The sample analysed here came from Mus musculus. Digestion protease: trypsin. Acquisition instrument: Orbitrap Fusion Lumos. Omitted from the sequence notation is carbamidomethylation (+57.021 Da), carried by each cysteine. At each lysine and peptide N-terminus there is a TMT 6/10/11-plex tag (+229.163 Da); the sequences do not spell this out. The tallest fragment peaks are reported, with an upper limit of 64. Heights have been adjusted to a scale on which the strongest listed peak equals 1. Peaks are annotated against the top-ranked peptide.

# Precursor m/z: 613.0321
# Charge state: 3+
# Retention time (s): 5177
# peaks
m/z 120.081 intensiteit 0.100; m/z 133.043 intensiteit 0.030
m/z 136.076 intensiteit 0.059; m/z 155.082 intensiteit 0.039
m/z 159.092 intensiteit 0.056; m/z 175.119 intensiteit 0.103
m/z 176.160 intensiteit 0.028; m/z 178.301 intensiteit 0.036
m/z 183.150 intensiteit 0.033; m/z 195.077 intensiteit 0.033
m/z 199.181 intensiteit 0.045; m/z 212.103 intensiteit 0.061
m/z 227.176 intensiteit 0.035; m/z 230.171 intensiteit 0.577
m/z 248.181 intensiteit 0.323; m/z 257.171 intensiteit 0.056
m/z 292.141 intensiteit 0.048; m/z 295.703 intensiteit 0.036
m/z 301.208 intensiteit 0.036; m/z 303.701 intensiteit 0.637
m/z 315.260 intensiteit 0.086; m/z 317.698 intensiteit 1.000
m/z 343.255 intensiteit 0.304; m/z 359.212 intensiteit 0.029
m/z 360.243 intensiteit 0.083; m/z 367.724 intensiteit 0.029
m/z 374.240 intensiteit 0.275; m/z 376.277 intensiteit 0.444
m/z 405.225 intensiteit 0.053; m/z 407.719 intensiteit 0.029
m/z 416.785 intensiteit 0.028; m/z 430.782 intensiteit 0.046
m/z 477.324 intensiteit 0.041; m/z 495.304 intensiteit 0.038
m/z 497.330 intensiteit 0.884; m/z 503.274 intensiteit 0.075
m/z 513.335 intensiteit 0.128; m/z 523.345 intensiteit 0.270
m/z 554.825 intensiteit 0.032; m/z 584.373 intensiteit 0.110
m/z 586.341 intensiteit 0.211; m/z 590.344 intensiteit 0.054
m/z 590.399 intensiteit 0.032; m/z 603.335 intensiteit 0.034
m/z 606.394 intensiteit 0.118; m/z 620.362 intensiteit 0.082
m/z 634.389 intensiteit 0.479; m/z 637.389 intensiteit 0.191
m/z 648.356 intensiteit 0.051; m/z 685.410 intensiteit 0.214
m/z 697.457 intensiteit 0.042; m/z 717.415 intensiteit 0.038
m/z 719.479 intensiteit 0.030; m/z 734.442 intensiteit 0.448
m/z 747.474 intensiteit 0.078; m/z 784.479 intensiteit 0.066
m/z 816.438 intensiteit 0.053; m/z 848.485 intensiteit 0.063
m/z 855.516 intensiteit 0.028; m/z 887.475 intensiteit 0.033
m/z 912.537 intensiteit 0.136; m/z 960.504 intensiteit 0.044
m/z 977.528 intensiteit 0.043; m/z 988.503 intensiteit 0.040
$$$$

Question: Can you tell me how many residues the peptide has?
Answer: The peptide is 12 residues long.

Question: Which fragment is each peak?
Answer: 376.277 [y(1) +K], 523.345 [y(2) +F], 637.389 [y(3) +N], 734.442 [y(4) +P], 367.724 [y(4)(2+)], 848.485 [y(5) +N], 977.528 [y(6) +E], 343.255 [b(1) +L], 497.330 [b(3) +PG], 634.389 [b(4) +H], 317.698 [b(4)(2+)], 747.474 [b(5) +L], 374.240 [b(5)(2+)], 430.782 [b(6)(2+) +L], 495.304 [b(7)(2+) +E], 620.362 [y(3)-17], 717.415 [y(4)-17], 359.212 [y(4)-17(2+)], 960.504 [y(6)-17], 315.260 [a(1)], 606.394 [a(4)], 719.479 [a(5)], 155.082 [internal PG], 199.181 [internal LL-28], 212.103 [internal NP], 227.176 [internal LL], 292.141 [internal PGH], 405.225 [internal PGHL], 120.081 [imm(F)], 230.171 [tag ion]

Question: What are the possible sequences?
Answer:
#1 LPGHLLENPNFK (99%)

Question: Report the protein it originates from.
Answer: Metabotropic glutamate receptor 1 (Grm1, P97772), residues 380 to 391.

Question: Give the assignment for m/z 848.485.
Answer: m/z 848.485 is assigned as y(5), that is, the last 5 residues (NPNFK), charge 1+.